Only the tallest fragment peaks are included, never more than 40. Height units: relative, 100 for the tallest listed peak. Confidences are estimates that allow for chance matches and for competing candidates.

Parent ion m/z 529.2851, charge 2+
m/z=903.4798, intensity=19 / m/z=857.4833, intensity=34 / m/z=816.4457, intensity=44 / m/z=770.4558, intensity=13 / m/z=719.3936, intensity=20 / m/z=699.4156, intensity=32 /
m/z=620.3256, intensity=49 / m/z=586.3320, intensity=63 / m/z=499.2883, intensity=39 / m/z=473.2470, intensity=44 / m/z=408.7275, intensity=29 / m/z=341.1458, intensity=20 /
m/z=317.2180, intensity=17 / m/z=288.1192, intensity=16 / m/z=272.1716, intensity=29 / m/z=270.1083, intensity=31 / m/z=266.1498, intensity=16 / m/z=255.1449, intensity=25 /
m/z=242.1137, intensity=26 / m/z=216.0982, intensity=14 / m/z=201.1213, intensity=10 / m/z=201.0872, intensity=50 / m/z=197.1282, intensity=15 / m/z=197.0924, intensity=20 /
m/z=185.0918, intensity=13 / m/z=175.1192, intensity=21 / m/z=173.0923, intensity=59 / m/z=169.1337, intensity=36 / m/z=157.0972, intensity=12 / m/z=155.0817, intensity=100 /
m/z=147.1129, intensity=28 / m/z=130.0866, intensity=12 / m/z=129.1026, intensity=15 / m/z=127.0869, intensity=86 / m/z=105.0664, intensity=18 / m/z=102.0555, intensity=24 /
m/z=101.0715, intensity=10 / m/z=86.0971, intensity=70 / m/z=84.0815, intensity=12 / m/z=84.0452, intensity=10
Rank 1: AESAIISNPR
Probability correct: 0.99
Theoretical neutral mass: 1056.5564 Da
Precursor error: -0.7 ppm
Matched intensity: 45%
Bonds covered: 7 of 9
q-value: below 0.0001
Ion assignments: 84.0452 [Imm-E-H2O], 86.0971 [Imm-L/I], 102.0555 [Imm-E], 173.0923 [a2], 175.1192 [y1], 201.0872 [b2], 255.1449 [y2-NH3], 270.1083 [b3-H2O], 272.1716 [y2], 288.1192 [b3], 341.1458 [b4-H2O], 473.2470 [y4], 586.3320 [y5], 699.4156 [y6], 770.4558 [y7], 857.4833 [y8]

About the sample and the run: The sample was sourced from Felis catus. Conditions of this sample: material: brain tissue; health: healthy. Protein cleavage by trypsin. Instrument and fragmentation method: Q Exactive HF, HCD.